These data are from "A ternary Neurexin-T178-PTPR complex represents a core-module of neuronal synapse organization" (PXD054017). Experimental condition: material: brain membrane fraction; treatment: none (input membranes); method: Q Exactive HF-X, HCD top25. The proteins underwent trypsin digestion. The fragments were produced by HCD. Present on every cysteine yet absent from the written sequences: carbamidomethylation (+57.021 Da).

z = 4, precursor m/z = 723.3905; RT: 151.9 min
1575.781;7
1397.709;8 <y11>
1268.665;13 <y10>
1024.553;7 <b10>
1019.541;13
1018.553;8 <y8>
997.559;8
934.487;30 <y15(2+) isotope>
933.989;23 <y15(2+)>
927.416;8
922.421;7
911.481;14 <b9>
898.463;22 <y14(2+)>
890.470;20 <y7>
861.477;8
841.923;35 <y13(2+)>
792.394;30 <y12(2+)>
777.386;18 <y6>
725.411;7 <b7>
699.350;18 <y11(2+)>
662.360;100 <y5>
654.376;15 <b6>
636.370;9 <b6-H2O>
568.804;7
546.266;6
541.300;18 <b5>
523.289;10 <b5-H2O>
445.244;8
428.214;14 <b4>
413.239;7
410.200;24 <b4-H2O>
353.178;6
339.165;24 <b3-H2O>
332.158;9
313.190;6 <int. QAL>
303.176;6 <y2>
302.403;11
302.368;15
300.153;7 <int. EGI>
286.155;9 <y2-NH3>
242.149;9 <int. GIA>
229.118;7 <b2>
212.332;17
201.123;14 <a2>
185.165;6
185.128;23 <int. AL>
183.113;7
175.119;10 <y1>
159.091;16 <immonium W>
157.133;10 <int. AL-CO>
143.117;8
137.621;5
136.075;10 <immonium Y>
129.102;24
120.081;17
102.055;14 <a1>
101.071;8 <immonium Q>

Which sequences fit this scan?
EVQALIAEGIALVWESYKLDPYVQR - 99%

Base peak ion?
Ion y5 is the peak at m/z 662.360: the last 5 residues (PYVQR), charge 1+.

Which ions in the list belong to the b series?
b2, b4, b5, b6, b7, b9 and b10.